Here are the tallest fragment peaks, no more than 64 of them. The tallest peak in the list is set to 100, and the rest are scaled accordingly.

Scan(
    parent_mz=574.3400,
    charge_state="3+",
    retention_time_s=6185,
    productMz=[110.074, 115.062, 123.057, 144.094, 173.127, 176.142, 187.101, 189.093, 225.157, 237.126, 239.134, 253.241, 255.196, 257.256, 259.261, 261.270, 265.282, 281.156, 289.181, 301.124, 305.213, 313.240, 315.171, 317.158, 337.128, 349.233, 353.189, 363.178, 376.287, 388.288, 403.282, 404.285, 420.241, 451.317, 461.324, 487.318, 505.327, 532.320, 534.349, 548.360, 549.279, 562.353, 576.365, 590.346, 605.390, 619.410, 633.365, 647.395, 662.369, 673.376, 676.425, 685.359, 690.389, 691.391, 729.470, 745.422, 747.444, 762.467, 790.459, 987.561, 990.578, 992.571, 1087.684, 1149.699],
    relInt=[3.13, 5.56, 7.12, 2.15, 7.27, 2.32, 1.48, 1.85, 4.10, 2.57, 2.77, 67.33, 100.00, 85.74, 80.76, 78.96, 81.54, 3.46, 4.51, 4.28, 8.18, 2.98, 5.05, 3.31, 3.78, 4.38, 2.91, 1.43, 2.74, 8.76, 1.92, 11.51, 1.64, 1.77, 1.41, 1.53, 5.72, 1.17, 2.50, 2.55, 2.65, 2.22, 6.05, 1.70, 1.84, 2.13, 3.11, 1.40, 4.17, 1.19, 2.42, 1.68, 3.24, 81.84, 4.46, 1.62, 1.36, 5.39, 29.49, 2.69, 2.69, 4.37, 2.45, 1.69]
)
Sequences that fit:
  (tmtpro)-VTADVINAAE(-h2o)K(tmtpro)	80%
Fragment ions:
451.317,y1
562.353,y2
404.285,b1
505.327,b2
576.365,b3
691.391,b4
790.459,b5
487.318,b2-H2O
673.376,b4-H2O
376.287,a1
762.467,a5
305.213,tag ion

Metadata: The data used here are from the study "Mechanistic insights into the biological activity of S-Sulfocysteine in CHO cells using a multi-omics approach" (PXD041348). Organism of origin: Cricetulus griseus. Experimental condition: run type: fraction series; strain: CHO-K1 GS; material: cells; extract: tryptic peptides, high pH reversed-phase fraction; fraction: fraction 3. Protease: trypsin. Mass spectrometer: timsTOF Pro.